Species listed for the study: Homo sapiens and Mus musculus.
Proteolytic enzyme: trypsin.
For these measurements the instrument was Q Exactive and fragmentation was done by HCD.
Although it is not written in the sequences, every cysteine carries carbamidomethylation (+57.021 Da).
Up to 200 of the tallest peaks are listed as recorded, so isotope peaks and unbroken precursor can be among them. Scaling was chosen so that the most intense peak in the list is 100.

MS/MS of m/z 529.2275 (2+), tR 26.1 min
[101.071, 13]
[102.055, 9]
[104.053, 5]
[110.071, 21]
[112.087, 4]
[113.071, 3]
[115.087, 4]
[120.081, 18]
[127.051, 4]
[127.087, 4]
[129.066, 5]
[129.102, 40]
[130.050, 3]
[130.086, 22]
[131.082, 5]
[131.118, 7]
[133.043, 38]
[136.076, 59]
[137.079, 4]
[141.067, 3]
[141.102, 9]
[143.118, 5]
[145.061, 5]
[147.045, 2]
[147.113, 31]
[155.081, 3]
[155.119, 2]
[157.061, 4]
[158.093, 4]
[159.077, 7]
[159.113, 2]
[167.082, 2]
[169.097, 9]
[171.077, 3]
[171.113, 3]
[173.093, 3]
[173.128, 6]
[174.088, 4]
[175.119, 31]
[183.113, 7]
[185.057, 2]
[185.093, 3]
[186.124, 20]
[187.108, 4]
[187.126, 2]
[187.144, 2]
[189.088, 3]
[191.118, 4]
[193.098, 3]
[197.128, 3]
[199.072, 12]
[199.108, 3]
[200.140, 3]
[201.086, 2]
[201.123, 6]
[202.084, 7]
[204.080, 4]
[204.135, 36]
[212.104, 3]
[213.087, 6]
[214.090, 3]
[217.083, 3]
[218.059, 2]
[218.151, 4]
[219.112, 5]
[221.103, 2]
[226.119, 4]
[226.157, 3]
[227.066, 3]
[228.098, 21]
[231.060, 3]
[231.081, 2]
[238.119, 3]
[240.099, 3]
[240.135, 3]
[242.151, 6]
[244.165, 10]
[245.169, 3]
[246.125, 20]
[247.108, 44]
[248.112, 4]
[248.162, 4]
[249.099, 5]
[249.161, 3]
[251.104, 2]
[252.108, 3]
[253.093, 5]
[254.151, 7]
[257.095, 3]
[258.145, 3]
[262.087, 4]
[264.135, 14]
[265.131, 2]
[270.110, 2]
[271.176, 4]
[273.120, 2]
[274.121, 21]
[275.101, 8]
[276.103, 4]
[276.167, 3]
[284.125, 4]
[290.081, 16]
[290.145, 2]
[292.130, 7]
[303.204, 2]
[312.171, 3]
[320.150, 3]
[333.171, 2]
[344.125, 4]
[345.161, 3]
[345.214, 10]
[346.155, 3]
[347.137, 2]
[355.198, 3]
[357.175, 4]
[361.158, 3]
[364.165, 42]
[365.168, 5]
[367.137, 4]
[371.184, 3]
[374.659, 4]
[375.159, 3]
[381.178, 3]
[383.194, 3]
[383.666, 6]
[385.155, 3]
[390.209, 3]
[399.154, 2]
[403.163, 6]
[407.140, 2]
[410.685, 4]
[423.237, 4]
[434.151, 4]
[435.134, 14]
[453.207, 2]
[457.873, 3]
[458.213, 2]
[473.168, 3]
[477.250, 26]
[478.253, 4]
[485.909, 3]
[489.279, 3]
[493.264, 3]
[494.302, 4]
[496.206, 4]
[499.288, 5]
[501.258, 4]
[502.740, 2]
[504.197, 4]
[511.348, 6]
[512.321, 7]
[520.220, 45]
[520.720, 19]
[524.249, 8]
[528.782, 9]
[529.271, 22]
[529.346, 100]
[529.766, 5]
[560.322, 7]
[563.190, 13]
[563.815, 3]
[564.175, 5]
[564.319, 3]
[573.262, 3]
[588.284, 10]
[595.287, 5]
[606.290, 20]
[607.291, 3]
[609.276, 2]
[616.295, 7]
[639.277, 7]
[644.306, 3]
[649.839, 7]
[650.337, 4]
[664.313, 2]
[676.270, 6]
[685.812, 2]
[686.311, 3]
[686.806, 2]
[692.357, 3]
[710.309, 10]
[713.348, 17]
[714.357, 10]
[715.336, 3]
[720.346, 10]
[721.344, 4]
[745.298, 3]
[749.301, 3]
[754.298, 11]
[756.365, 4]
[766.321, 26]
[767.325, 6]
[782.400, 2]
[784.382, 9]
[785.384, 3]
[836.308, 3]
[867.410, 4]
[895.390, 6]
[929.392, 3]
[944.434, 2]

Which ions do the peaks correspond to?
- 147.11: y1
- 204.14: y2
- 364.17: y3
- 477.25: y4
- 606.29: y5
- 766.32: y6
- 383.67: y6(2+)
- 929.39: y7
- 292.13: b2
- 129.10: y1-H2O
- 130.09: y1-NH3
- 186.12: y2-H2O
- 187.11: y2-NH3
- 346.16: y3-H2O
- 347.14: y3-NH3
- 588.28: y5-H2O
- 749.30: y6-NH3
- 374.66: y6-H2O(2+)
- 274.12: b2-H2O
- 275.10: b2-NH3
- 434.15: b3-H2O
- 435.13: b3-NH3
- 563.19: b4-H2O
- 564.18: b4-NH3
- 676.27: b5-H2O
- 836.31: b6-H2O
- 101.07: a1
- 264.14: a2
- 520.22: precursor-H2O(2+)
- 218.06: int(CG)
- 262.09: int(CE-CO)
- 290.08: int(CE)
- 385.16: int(CEL-H2O)
- 403.16: int(CEL)
- 102.06: immonium E
- 133.04: immonium C(cam)
- 136.08: immonium Y
- 137.08: immonium Y M+1
- 187.13: y2-H2O M+1
- 365.17: y3 M+1
- 375.16: y6-H2O(2+) M+1
- 478.25: y4 M+1
- 520.72: precursor-H2O(2+) M+1
- 607.29: y5 M+1
- 767.33: y6 M+1

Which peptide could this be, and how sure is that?
QYCELCGK, almost certain

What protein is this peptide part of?
Egl nine homolog 1 (EGLN1, Q9GZT9, Homo sapiens), residues 19 to 26 (other genes whose proteins hold it: 1).

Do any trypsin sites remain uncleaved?
The peptide contains none.

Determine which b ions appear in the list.
b2.

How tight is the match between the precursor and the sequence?
Calc. m/z 529.2257, error +3.4 ppm.